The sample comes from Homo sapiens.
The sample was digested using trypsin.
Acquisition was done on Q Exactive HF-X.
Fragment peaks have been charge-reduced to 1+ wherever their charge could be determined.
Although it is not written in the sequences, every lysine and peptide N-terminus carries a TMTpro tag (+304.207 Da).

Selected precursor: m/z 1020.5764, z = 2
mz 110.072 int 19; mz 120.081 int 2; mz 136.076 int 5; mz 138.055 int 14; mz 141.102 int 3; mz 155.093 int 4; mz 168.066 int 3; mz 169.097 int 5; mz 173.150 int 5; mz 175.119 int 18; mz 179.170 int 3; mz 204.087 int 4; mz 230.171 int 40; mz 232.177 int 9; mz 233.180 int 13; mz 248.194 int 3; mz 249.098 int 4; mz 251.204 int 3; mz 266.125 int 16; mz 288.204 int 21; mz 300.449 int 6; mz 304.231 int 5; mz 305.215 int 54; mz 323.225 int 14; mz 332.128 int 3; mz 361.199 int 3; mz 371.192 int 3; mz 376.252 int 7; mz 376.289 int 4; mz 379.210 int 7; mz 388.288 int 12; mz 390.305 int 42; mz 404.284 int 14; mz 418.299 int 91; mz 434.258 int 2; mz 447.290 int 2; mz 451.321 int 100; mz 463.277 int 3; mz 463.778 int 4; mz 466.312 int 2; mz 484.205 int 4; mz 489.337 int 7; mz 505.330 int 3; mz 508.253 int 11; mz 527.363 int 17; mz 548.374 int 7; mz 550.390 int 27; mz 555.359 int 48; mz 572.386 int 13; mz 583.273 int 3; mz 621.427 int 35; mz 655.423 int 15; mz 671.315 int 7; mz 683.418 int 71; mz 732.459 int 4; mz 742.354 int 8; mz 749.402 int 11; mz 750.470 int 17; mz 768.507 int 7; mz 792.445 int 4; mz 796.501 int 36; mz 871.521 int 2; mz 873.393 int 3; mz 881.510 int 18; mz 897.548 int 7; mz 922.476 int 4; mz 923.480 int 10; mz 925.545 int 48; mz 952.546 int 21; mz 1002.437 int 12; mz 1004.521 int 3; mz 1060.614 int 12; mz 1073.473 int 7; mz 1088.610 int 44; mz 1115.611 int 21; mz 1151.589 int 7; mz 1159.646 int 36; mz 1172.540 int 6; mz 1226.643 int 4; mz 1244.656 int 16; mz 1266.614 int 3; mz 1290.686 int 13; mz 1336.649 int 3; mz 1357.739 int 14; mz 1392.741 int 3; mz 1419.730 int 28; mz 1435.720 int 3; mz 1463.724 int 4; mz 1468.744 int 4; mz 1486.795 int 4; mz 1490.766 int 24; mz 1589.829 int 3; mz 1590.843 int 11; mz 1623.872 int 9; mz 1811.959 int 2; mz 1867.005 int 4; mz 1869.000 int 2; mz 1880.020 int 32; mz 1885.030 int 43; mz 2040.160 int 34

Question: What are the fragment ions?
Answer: imm H at 110.072, imm Y at 136.076, int HQ at 266.125, cleaved tag at 305.215, int AME at 332.128, int QIE at 371.192, int HQI at 379.210, a1 at 390.305, b1 at 418.299, y1 at 451.321, int HQIE at 508.253, a2 at 527.363, y2 at 550.390, b2 at 555.359, y3 at 621.427, a3 at 655.423, b3 at 683.418, y4-H2O at 732.459, y4 at 750.470, a4 at 768.507, b4 at 796.501, y5 at 881.510, a5 at 897.548, b5 at 925.545, y6 at 952.546, a6 at 1060.614, b6 at 1088.610, y7 at 1115.611, b7 at 1159.646, y8-H2O at 1226.643, y8 at 1244.656, b8 at 1290.686, y9 at 1357.739, b9 at 1419.730, b10 at 1490.766, b11 at 1589.829, parent at 2040.160

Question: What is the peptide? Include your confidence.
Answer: IHQIEYAMEAVK (prob. 99%)

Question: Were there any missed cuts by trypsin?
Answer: No missed sites.

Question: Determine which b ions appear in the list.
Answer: b1, b2, b3, b4, b5, b6, b7, b8, b9, b10 and b11.

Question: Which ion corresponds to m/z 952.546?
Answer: That peak, m/z 952.546, is y6: the last 6 residues (AMEAVK), charge 1+.